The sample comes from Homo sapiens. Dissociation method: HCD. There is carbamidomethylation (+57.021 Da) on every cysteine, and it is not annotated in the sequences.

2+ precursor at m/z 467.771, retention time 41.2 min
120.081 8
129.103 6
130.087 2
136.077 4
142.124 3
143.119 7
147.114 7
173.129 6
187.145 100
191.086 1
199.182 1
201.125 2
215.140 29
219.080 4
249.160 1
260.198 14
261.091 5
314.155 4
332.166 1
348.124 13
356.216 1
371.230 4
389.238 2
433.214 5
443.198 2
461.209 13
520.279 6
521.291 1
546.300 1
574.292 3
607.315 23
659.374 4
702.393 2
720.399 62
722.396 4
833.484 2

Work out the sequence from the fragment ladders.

Neutral precursor mass: 933.527 Da, from m/z 467.771 at charge 2+.

y ladder, read from the C-terminal end, beginning with water plus a proton (19.018):
y1 147.114: +128.096 = K
y2 260.198: +113.084 = L/I
y3 389.238: +129.040 = E
y4 520.279: +131.041 = M
y5 607.315: +87.036 = S
y6 720.399: +113.084 = L/I
y7 833.484: +113.085 = L/I
Beyond the last y ion, up to the whole peptide (MH+): 101.05 = T

Reading the b ions from the N-terminus, with a proton (1.007) as the start:
b2 215.140: +214.133 = a gap, perhaps L/I + T
b? 546.300: +331.160 = residues not identified by this step
What remains between the final b ion and the whole peptide (MH+, less water)? 370.22 = residues not identified by this step

Match = TLLSMEIK, mass (calc.) = 933.521 Da. Telling L from I takes more than these masses.

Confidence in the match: 0.99
Fragment ions: 129.103 [y1-18], 130.087 [y1-17], 147.114 [y1], 173.129 [internal LS-28], 187.145 [a2], 191.086 [internal SM-28], 201.125 [internal LS], 215.140 [b2], 219.080 [internal SM], 260.198 [y2], 261.091 [internal ME], 314.155 [internal LSM-18], 332.166 [internal LSM], 348.124 [internal SME], 371.230 [y3-18], 389.238 [y3], 461.209 [internal LSME], 520.279 [y4], 546.300 [b5], 607.315 [y5], 702.393 [y6-18], 720.399 [y6], 833.484 [y7]